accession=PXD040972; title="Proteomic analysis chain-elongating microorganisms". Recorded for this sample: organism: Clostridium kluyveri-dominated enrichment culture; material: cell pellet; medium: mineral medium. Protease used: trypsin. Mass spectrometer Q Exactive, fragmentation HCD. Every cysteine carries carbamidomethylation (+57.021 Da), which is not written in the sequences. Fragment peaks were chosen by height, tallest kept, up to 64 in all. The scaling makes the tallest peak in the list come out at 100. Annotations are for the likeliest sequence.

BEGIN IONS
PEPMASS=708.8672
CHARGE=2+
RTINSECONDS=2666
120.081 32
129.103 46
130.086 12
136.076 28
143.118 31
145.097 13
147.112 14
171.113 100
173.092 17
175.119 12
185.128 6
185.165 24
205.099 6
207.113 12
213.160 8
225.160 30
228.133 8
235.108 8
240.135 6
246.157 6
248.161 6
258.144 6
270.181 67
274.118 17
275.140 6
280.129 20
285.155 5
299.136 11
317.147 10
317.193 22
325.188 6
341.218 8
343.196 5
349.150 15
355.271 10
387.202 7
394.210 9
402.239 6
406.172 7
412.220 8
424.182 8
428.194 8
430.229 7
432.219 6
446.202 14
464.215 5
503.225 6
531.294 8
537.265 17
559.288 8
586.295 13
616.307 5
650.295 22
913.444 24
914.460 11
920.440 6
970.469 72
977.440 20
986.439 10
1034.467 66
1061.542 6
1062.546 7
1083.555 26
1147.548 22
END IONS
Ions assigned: 175.12 y1, 246.16 y2, 317.19 y3, 432.22 y4, 650.30 y6, 977.44 y10, 1034.47 y11, 1147.55 y12, 171.11 b2, 270.18 b3, 586.30 y6-CH4SO, 913.44 y10-CH4SO, 970.47 y11-CH4SO, 1083.56 y12-CH4SO, 143.12 a2, 228.13 int IGG, 285.16 int NVA, 341.22 int AVIG
Peptide matches:
- VAVIGGGNVAM[Oxidation]DAAR [99%]
Molecular formula: C58H101N19O20S
Mass error: +0.5 ppm
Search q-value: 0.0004
Measured neutral mass: 1415.720 Da